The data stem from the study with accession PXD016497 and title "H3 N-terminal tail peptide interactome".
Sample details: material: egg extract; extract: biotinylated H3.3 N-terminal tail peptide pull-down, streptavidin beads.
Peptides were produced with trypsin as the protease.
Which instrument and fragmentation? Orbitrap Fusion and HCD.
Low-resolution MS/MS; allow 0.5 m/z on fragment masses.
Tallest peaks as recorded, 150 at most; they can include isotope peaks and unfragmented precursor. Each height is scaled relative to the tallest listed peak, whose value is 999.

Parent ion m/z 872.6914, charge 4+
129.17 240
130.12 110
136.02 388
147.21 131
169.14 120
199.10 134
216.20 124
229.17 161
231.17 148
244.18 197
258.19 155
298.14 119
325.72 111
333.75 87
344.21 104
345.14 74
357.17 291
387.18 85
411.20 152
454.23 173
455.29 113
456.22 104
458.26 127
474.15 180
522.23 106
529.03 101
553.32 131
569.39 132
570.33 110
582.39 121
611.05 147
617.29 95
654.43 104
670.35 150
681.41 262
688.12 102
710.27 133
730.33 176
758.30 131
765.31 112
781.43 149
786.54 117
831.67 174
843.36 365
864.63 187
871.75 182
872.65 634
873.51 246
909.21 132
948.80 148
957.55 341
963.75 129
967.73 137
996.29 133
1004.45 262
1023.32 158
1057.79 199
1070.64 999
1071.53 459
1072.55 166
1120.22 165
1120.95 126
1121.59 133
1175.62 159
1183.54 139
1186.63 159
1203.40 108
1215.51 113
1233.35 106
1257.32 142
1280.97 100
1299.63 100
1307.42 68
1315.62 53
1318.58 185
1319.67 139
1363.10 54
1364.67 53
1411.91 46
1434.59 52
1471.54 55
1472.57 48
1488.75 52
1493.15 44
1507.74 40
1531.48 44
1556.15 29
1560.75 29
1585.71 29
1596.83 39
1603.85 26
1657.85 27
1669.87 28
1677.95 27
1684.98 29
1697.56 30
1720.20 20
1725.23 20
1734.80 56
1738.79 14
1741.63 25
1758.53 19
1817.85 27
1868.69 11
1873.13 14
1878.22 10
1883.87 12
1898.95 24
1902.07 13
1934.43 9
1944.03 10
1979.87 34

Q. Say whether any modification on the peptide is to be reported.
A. No modification to report.

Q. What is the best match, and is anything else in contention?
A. VEQVLPVEQVQVPEPERSELGMDDNPVAQQK
Confidence: 98%

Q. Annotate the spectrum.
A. 147.21 -> y1 +K, 474.15 -> y4 +AQQ, 670.35 -> y6 +PV, 1315.62 -> y12, 1531.48 -> y14 +SE, 909.21 -> y16^2 +ER, 957.55 -> y17^2 +P, 1070.64 -> y19^2 +PE, 1120.22 -> y20^2 +V, 1411.91 -> y25^2, 229.17 -> b2 +VE, 357.17 -> b3 +Q, 569.39 -> b5 +VL, 765.31 -> b7 +PV, 1121.59 -> b10 +EQV, 258.19 -> y2-NH3, 1669.87 -> y15-H2O, 1004.45 -> b9-H2O

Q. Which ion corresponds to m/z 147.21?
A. The peak at m/z 147.21 is y1: the last residue (K), charge 1+.

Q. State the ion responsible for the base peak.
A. Identity of m/z 1070.64: y19^2 - the last 19 residues (PEPERSELGMDDNPVAQQK), charge 2+.

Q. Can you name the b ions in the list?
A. b2, b3, b5, b7 and b10.